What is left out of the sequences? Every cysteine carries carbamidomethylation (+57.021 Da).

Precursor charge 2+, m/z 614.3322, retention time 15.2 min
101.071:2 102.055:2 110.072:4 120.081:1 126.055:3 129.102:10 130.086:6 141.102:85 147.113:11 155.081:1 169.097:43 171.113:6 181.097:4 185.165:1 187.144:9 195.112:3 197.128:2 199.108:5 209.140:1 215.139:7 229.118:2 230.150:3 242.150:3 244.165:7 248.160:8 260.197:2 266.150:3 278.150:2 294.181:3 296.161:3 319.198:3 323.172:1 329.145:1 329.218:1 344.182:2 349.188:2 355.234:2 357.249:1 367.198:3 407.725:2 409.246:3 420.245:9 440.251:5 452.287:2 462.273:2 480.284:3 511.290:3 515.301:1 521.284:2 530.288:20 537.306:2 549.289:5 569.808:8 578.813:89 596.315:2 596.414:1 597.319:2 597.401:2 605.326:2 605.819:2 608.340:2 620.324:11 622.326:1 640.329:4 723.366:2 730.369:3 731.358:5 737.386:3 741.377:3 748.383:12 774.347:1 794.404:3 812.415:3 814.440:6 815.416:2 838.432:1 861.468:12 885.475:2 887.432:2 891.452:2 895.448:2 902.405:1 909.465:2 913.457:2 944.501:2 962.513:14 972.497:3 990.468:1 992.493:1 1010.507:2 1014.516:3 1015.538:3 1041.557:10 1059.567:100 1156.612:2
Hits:
- APPTLQAETATK (prob. 99%)
Mods: none | Theoretical neutral mass: 1226.6507 Da | Bond coverage: 11 of 11 | Order not fixed by the main ion series: none
Fragment ions:
  147.113 y1
  248.160 y2
  319.198 y3
  420.245 y4
  549.289 y5
  620.324 y6
  748.383 y7
  861.468 y8
  962.513 y9
  1059.567 y10
  530.288 y10++
  1156.612 y11
  578.813 y11++
  169.097 b2
  266.150 b3
  367.198 b4
  480.284 b5
  608.340 b6
  909.465 b9
  129.102 y1-H2O
  130.086 y1-NH3
  230.150 y2-H2O
  730.369 y7-H2O
  731.358 y7-NH3
  944.501 y9-H2O
  1041.557 y10-H2O
  521.284 y10-H2O++
  569.808 y11-H2O++
  349.188 b4-H2O
  462.273 b5-H2O
  891.452 b9-H2O
  141.102 a2
  452.287 a5
  605.326 prec-H2O++
  605.819 prec-NH3++
  171.113 internal-PT-CO
  181.097 internal-PT-H2O
  187.144 internal-TL-CO
  195.112 internal-PP
  197.128 internal-TL-H2O
  199.108 internal-PT
  215.139 internal-TL
  242.150 internal-LQ
  278.150 internal-PPT-H2O
  296.161 internal-PPT
  329.145 internal-QAE
  409.246 internal-PPTL
  440.251 internal-PTLQ
  511.290 internal-PTLQA
  537.306 internal-PPTLQ
  640.329 internal-PTLQAE
  101.071 Q immonium
  102.055 E immonium

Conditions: Origin (species): Homo sapiens. Sample details: method: Q Exactive, LC-MS/MS. The digesting enzyme was trypsin. The method of fragmentation was HCD.